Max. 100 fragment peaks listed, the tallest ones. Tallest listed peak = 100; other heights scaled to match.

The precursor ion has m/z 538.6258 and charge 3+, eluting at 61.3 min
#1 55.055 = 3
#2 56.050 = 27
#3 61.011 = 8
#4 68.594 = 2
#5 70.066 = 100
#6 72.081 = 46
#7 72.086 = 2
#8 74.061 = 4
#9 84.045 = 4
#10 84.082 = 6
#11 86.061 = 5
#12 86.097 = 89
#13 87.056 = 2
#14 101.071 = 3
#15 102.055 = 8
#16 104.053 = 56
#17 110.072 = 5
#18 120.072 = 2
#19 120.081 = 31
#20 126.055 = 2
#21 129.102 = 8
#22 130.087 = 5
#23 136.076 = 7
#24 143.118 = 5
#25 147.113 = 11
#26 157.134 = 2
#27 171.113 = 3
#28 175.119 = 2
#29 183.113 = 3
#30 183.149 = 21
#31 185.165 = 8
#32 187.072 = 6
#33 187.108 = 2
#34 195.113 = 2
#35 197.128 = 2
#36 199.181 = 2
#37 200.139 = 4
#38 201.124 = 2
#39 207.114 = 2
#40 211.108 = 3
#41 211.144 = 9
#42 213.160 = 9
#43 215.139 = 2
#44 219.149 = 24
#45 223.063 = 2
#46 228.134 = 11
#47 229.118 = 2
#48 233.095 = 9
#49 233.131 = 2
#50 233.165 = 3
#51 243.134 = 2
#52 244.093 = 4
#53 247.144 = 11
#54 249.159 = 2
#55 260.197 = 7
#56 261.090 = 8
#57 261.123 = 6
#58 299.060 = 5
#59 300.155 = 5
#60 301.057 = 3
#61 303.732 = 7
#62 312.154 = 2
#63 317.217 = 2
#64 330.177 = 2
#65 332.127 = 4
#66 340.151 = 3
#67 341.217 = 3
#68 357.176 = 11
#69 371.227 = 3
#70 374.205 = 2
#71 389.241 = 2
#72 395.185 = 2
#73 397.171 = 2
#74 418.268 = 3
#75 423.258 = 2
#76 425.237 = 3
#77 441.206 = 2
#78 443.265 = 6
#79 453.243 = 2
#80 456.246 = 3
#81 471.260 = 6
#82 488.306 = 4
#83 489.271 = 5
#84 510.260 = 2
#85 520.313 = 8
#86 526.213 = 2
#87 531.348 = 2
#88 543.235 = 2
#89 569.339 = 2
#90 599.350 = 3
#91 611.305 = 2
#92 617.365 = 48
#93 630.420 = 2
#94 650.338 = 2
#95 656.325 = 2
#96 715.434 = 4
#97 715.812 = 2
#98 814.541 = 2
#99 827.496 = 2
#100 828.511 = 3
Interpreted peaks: {"147.113": "y1 +K", "74.061": "y1(2+)", "260.197": "y2 +I", "423.258": "y3 +Y", "520.313": "y4 +P", "617.365": "y5 +P", "827.496": "y7 +PL", "228.134": "b2 +LN", "357.176": "b3 +E", "656.325": "b6 +LGE", "129.102": "y1-H2O", "130.087": "y1-NH3", "471.260": "y8-NH3(2+)", "211.108": "b2-NH3", "340.151": "b3-NH3", "510.260": "b5-NH3", "200.139": "a2", "143.118": "int(LG-CO)", "171.113": "int(LG)", "183.149": "int(PL-CO)", "187.072": "int(GE)", "195.113": "int(PP)", "211.144": "int(PL)", "215.139": "int(EL-CO)", "233.095": "int(EM-CO)", "243.134": "int(EL)", "244.093": "int(NE)", "261.090": "int(EM)", "261.123": "int(PY)", "300.155": "int(ELG)", "374.205": "int(PYI)", "70.066": "immonium P", "84.045": "immonium E-H2O", "84.082": "immonium K-NH3", "86.097": "immonium L/I", "87.056": "immonium N", "102.055": "immonium E", "104.053": "immonium M", "136.076": "immonium Y"}
Candidates, best first:
  LNELGEMPLPPYIK (prob. 99%)
Formula: C75H120N16O21S
Calculated mass: 1612.8535 Da
Precursor error: +1.3 ppm
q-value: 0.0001
Protein: S-adenosylmethionine:tRNA ribosyltransferase-isomerase (queA, A0A3F3HDJ6)
Location: 152-165
Taxon: Fructobacillus tropaeoli
Stretches of unproven order: L1-N2, L4-E6, P8-L9

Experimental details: The sample is from Fructobacillus tropaeoli. Conditions of this sample: strain: CRL 2034; material: cell-free extract; medium: MRSf; time: 24 h growth; extract: size-exclusion chromatography selenium peak fraction, trypsin digest. Proteins were proteolysed with trypsin. MS instrument: Q Exactive HF | fragmentation: HCD.